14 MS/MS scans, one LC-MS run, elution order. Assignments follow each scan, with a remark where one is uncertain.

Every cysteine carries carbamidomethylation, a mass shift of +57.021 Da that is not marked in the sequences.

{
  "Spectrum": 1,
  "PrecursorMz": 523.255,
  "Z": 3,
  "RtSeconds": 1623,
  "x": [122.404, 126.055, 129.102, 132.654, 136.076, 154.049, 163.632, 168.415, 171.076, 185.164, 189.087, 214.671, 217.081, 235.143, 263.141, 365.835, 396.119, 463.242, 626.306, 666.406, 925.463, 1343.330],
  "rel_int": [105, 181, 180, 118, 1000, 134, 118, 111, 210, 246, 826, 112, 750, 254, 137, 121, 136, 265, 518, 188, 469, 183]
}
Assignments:
mz,ion
666.406,y(5)
925.463,y(8)
463.242,y(8)++
626.306,y(10)++
217.081,b(2)
189.087,a(2)
235.143,int VY-CO
263.141,int VY
136.076,imm(Y)
ID: SEVYYSGDKVTYR via the M+1 peak
ID confidence: medium, 75%
Neutral mass: 1566.743 Da (M+1 peak)

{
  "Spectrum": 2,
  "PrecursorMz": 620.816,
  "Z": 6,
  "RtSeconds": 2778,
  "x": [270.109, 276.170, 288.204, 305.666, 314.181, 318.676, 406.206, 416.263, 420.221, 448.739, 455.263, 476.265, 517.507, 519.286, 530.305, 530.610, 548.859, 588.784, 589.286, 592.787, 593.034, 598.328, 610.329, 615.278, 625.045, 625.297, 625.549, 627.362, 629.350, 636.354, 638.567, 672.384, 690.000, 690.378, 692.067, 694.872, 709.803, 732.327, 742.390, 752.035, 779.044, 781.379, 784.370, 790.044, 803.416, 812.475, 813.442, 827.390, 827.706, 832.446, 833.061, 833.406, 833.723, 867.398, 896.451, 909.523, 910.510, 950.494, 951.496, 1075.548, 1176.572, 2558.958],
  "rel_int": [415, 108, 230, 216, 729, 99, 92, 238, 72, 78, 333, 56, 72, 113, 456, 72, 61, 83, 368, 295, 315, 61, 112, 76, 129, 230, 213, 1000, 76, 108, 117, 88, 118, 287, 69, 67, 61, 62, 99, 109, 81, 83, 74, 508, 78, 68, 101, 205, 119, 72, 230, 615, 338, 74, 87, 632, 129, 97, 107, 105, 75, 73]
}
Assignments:
mz,ion
288.204,y(2)
416.263,y(3)
530.305,y(4)
627.362,y(5)
314.181,y(5)++
742.390,y(6)
420.221,y(7)++
896.451,y(8)
448.739,y(8)++
610.329,y(5)-NH3
305.666,y(5)-NH3++
270.109,int GPD
ID: ILPSVSHKPFASIDQGHINHNWDEVGPDPNQLR via the M+2 peak
ID confidence: low, 55%
Neutral mass: 3718.852 Da (M+2 peak)

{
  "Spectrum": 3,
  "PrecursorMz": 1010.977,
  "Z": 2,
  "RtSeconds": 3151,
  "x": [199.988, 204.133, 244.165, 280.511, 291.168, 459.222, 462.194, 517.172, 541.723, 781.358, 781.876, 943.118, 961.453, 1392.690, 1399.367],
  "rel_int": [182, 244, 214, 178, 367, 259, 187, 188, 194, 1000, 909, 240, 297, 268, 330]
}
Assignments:
mz,ion
204.133,y(2)
291.168,y(3)
781.358,y(13)++
459.222,b(4)
ID: VPFDPRDTFQSEFYSGK via the M+1 peak
ID confidence: low, 60%
Neutral mass: 2019.939 Da (M+1 peak)

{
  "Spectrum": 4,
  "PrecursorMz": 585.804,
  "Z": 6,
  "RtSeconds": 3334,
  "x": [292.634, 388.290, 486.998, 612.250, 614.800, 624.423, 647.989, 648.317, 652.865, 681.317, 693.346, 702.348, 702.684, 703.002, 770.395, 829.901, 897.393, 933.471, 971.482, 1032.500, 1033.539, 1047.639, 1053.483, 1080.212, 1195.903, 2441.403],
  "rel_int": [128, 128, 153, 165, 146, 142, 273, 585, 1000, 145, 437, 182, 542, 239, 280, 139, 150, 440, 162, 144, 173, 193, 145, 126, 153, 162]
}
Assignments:
mz,ion
388.290,y(3)
624.423,y(5)
1047.639,y(8)
652.865,y(10)++
612.250,b(5)
897.393,b(8)
971.482,b(17)++
647.989,b(17)+++
702.348,b(18)+++
648.317,b(17)+++ isotope
702.684,b(18)+++ isotope
ID: CQHSVLGDFKPYRPGQAYVPCYFIHVLKK via the M+2 peak
ID confidence: fairly high, 90%
Theoretical neutral mass: 3506.7744 Da | From protein: Glycine N-methyltransferase (Gnmt, P13255) | Neutral mass: 3508.780 Da (M+2 peak)

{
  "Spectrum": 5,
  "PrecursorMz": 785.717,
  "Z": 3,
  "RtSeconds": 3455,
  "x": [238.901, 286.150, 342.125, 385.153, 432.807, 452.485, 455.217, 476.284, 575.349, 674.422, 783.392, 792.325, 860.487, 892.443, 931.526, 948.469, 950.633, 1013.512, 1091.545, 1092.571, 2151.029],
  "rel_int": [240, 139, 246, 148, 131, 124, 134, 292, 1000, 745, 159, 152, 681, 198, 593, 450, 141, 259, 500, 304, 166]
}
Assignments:
mz,ion
476.284,y(4)
575.349,y(5)
674.422,y(6)
860.487,y(7)
931.526,y(8)
792.325,b(6)-NH3
342.125,int PDE
ID: QKCQTYPDEICAWVVVTTR via the M+1 peak
ID confidence: fairly high, 90%
Theoretical neutral mass: 2353.1195 Da | From protein: Urinary protein 2 (P81828) | Neutral mass: 2354.129 Da (M+1 peak)

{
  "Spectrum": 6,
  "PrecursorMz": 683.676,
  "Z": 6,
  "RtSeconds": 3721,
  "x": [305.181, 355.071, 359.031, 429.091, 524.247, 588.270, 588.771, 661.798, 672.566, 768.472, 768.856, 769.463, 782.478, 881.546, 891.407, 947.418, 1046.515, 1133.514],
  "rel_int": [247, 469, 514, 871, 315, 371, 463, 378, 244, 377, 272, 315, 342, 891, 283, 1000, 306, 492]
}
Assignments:
mz,ion
305.181,y(3)
947.418,y(8)
1133.514,y(10)
782.478,b(8)
881.546,b(9)
ID: ILDAAGKLVLPGGIDTHTHMQFPFMGSQSVDDFHQGTK via the M+1 peak
ID confidence: low, 55%
Neutral mass: 4096.012 Da (M+1 peak)

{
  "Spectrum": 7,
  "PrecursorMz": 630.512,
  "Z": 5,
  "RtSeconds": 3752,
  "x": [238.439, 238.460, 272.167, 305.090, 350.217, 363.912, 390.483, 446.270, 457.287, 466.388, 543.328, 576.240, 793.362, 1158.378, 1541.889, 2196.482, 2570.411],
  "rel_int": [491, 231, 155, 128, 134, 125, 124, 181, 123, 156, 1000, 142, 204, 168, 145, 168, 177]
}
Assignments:
mz,ion
446.270,y(4)
543.328,y(5)
272.167,y(5)++
350.217,b(3)
305.090,int GSC
ID: VLHMNMGSCIPHLLSHFCQNLNPGTIR via the M+2 peak
ID confidence: low, 55%
Neutral mass: 3147.524 Da (M+2 peak)

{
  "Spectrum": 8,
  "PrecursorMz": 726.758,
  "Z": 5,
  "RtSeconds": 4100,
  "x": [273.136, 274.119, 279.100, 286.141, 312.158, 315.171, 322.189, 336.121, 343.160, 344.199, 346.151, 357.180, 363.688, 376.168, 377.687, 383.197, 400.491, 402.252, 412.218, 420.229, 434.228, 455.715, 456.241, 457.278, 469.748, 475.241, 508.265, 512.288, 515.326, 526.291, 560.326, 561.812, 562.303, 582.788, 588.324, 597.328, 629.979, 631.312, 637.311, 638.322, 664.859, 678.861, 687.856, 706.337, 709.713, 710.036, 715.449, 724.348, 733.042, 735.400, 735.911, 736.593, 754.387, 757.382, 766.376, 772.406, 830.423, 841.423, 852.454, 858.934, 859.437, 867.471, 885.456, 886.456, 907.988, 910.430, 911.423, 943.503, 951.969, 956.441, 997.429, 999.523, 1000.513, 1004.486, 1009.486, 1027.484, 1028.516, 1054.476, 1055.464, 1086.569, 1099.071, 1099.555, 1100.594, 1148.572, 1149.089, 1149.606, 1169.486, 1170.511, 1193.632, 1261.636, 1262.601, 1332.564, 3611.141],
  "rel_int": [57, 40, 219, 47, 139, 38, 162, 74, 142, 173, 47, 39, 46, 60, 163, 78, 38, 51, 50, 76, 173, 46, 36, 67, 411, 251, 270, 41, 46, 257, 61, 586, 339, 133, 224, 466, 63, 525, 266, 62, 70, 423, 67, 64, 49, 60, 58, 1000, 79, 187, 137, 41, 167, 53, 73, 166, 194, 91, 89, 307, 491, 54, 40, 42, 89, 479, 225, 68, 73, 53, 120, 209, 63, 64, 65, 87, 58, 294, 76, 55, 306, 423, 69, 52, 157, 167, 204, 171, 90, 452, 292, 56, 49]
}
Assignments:
mz,ion
322.189,y(2)
508.265,y(3)
637.311,y(4)
724.348,y(5)
910.430,y(6)
455.715,y(6)++
1054.476,y(8)
1169.486,y(9)
1332.564,y(10)
1004.486,y(26)+++
457.278,b(5)
377.687,b(7)++
434.228,b(8)++
469.748,b(9)++
526.291,b(10)++
561.812,b(11)++
1193.632,b(12)
597.328,b(12)++
678.861,b(13)++
735.400,b(14)++
907.988,b(17)++
1099.071,b(21)++
733.042,b(21)+++
706.337,y(5)-H2O
588.324,b(12)-H2O++
274.119,int SW
279.100,int YD
286.141,int DVA
312.158,int PDV
336.121,int YDG
ID: KGVTACHIALAAYLCGKPDVAVYDGSWSEWFR via the M+2 peak
ID confidence: high, 99%
Theoretical neutral mass: 3626.7439 Da | From protein: Thiosulfate sulfurtransferase (Tst, P24329) | Neutral mass: 3628.754 Da (M+2 peak)

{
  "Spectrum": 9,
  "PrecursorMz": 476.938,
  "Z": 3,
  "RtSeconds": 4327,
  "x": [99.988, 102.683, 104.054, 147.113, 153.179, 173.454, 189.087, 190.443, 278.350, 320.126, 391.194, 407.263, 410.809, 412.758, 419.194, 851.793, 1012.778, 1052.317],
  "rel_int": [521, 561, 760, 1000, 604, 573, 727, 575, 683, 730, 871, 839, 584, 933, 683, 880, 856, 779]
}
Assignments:
mz,ion
147.113,y(1)
407.263,y(3)
189.087,b(2)
320.126,b(3)
419.194,b(4)
391.194,int NYL
104.054,imm(M)
ID: TSMVLVNYLLFK via the M+1 peak
ID confidence: fairly high, 85%
Theoretical neutral mass: 1426.7894 Da | Neutral mass: 1427.792 Da (M+1 peak)

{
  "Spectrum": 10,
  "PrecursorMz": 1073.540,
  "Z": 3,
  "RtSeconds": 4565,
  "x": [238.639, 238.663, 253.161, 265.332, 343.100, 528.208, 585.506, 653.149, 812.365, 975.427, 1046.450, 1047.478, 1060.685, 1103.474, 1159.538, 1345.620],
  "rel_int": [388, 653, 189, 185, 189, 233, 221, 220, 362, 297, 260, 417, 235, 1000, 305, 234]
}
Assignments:
mz,ion
812.365,y(7)
975.427,y(8)
1103.474,y(10)
1345.620,y(12)
528.208,b(5)-NH3
ID: GQIMDAVIREYSPSLVLELGAYCGYSAVR via the M+1 peak
ID confidence: low, 60%
Neutral mass: 3217.598 Da (M+1 peak)

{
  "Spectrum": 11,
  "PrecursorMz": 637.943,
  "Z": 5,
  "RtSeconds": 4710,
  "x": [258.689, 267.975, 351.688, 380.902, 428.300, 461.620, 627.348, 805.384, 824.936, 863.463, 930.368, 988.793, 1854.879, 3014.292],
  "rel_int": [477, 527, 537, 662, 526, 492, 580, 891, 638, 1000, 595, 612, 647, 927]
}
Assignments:
mz,ion
805.384,y(7)
627.348,b(11)++
863.463,b(15)++
ID: KFDLDLLVTHALPFDKINDAIDLMNQGK via the M+1 peak
ID confidence: low, 60%
Neutral mass: 3184.679 Da (M+1 peak)

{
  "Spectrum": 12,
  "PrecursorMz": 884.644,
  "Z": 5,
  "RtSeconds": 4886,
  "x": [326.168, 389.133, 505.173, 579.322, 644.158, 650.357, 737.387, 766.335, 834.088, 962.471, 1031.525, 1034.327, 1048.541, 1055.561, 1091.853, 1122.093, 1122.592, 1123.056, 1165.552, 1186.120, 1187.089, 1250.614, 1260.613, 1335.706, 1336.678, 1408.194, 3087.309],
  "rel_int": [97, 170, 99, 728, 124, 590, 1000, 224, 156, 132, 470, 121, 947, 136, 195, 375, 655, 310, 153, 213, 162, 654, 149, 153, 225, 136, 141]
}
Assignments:
mz,ion
579.322,y(5)
650.357,y(6)
737.387,y(7)
1031.525,y(9)
1048.541,b(18)++
1122.093,b(19)++
1186.120,b(20)++
1250.614,b(21)++
834.088,b(21)+++
1335.706,b(23)++
1122.592,b(19)++ isotope
ID: GLQVALEEFHRHPPVQWAFQEIGVDSADDLFFSAGTFVR via the M+3 peak
ID confidence: low, 60%
Neutral mass: 4418.184 Da (M+3 peak)

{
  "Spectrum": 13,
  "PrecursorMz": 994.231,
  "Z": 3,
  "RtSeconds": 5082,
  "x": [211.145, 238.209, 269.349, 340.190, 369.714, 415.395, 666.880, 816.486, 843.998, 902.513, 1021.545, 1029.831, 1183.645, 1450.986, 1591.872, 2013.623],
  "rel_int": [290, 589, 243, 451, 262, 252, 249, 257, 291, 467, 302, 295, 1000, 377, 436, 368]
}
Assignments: no assignments
ID: none found
Neutral mass: 2979.671 Da

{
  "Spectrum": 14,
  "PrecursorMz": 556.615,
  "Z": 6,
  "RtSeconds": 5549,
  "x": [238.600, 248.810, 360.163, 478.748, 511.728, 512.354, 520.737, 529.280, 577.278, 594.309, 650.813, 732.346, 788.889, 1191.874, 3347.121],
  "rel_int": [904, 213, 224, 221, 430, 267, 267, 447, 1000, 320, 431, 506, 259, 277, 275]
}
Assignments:
mz,ion
520.737,b(9)++
577.278,b(10)++
650.813,b(11)++
732.346,b(12)++
788.889,b(13)++
511.728,b(9)-H2O++
360.163,int MLD
ID: VHRQEDMGSLFYLMLDVLETGCHVLSRK via the M+1 peak
ID confidence: low, 60%
Neutral mass: 3333.646 Da (M+1 peak)

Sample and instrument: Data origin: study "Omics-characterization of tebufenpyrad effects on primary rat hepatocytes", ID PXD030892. The sample was obtained from Rattus norvegicus. The study examines how the pesticide and mitochondrial complex I inhibitor tebufenpyrad affects liver cells using proteomics. Primary rat hepatocytes were exposed for 24 hours to tebufenpyrad or a DMSO solvent control in triplicate, and both cell lysates and culture media (secretome) were analysed. Cells lysed in IP lysis buffer; media proteins acetone-precipitated; urea denaturation, TCEP reduction, iodoacetamide alkylation, trypsin digestion, C18 tip desalting; LC-MS/MS on Q Exactive. Sample conditions: treatment: vehicle (DMSO); dose: 0 µM (1% DMSO); time: 24 h. The enzyme used for digestion was trypsin. What were the spectra measured on? Q Exactive.